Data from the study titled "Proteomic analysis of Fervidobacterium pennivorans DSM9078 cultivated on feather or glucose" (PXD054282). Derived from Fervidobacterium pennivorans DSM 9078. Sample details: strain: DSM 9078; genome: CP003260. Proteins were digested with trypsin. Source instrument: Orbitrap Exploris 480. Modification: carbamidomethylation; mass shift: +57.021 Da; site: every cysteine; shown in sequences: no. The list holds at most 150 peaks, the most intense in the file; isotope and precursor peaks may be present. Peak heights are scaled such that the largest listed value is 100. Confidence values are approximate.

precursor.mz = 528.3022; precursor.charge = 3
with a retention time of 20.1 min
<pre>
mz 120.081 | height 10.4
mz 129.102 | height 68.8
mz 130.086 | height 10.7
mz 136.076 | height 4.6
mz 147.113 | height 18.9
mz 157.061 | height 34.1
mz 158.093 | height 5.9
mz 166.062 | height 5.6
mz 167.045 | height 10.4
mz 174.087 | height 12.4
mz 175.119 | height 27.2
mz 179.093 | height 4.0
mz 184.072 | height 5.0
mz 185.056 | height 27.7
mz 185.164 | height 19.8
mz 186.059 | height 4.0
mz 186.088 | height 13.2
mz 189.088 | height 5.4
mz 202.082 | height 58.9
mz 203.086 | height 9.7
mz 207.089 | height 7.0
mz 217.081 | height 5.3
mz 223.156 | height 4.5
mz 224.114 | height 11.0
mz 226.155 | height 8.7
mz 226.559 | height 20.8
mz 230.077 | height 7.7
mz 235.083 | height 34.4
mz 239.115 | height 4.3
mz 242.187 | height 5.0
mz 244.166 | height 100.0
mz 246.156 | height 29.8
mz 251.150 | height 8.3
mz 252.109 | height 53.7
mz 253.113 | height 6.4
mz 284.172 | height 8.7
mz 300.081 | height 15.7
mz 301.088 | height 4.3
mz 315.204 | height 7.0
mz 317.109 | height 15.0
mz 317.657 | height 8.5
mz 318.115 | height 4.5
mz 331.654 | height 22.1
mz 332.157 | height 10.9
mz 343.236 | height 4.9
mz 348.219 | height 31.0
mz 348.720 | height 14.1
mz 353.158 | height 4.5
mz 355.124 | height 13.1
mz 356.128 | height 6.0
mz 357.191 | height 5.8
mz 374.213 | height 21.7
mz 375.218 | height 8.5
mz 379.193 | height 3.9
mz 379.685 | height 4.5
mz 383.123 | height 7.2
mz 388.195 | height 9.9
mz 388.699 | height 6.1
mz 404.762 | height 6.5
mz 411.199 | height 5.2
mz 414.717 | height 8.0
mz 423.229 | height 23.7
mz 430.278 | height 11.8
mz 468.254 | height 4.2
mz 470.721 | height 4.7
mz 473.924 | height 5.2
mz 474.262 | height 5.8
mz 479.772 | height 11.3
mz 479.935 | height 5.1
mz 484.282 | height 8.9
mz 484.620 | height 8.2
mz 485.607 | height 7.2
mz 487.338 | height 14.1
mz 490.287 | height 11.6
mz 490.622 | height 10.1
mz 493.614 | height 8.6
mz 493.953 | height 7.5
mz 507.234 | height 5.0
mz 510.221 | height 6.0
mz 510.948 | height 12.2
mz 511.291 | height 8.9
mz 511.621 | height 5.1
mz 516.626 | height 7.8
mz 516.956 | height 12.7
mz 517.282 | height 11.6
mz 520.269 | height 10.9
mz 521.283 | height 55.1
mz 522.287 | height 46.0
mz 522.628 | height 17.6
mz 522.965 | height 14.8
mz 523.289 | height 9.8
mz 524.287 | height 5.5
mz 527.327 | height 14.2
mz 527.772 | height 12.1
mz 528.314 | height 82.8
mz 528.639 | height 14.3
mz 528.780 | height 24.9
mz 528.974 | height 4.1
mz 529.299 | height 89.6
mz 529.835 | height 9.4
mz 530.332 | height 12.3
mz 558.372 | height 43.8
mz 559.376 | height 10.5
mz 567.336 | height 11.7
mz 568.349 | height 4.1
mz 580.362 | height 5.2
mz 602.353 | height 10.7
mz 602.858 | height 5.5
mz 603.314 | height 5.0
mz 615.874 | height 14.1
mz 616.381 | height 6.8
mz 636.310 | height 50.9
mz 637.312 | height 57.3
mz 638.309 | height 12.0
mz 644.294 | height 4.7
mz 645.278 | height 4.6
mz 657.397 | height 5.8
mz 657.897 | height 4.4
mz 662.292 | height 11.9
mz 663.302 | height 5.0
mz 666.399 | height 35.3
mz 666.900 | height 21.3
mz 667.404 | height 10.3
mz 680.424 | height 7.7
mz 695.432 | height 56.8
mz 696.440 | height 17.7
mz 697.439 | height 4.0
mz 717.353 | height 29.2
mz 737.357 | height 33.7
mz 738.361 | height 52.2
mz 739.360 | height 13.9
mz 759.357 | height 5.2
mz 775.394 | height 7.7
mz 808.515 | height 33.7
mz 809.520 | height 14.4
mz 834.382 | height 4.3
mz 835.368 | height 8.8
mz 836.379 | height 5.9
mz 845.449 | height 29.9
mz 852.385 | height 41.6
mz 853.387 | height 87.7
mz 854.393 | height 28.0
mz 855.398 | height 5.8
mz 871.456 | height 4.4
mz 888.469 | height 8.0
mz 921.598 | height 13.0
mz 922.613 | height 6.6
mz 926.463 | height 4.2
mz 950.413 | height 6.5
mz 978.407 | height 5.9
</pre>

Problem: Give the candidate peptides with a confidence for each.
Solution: NHTATHLLHAALRK (confidence 99%)

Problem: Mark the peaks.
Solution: 147.11 y1; 487.34 y4; 558.37 y5; 695.43 y6; 348.22 y6++; 808.52 y7; 404.76 y7++; 921.60 y8; 580.36 y10++; 615.87 y11++; 666.40 y12++; 490.29 y13+++; 252.11 b2; 353.16 b3; 331.65 b6++; 775.39 b7; 388.20 b7++; 888.47 b8; 129.10 y1-H2O; 130.09 y1-NH3; 657.40 y12-H2O++; 235.08 b2-NH3; 507.23 b5-H2O; 644.29 b6-H2O; 645.28 b6-NH3; 379.19 b7-H2O++; 379.69 b7-NH3++; 224.11 a2; 411.20 internal-HTAT; 253.11 b2 isotope; 332.16 b6++ isotope; 348.72 y6++ isotope; 388.70 b7++ isotope; 490.62 y13+++ isotope; 559.38 y5 isotope; 616.38 y11++ isotope; 657.90 y12-H2O++ isotope; 666.90 y12++ isotope; 667.40 y12++ 2nd isotope; 696.44 y6 isotope; 697.44 y6 2nd isotope; 809.52 y7 isotope